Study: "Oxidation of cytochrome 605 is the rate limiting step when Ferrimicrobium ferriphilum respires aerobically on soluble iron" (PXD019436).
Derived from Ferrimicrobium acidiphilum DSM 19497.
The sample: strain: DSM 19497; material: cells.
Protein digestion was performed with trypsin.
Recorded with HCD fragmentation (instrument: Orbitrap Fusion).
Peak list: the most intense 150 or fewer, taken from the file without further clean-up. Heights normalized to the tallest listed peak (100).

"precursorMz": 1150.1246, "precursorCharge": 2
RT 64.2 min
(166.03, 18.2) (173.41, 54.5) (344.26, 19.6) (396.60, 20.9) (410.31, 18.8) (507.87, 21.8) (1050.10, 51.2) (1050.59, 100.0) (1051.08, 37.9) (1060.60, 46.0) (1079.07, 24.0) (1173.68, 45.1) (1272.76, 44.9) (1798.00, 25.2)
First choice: AEPFGPVDTLVIVDTTAELLAK
Confidence in the match: toss-up, 60%
Peaks accounted for:
- y20++, 1050.10
- y20++ iso1, 1050.59
- y10, 1060.60
- y11, 1173.68
- y12, 1272.76